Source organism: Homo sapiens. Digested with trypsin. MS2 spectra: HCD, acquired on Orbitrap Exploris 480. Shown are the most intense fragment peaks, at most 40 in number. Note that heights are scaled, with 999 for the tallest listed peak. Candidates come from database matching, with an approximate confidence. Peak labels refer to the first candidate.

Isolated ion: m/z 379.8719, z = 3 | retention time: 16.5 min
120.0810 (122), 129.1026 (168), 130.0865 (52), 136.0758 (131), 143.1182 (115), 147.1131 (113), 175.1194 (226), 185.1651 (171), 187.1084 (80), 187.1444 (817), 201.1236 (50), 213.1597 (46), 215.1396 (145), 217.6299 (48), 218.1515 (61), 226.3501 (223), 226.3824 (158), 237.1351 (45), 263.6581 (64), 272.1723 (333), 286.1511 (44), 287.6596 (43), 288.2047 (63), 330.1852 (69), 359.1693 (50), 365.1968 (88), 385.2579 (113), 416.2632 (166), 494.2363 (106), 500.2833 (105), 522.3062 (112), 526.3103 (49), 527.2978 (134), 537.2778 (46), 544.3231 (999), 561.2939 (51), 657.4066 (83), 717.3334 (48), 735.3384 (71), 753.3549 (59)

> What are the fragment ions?
175.1194 → y1
272.1723 → y2
385.2579 → y3
500.2833 → y4
286.1511 → b2
537.2778 → b5
753.3549 → b7
365.1968 → b3-H2O
735.3384 → b7-H2O

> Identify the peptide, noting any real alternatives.
  ERPPGTDIPR - 99%

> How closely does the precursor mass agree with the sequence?
The mass error is 0.0 ppm, as the calculated m/z is 379.8719.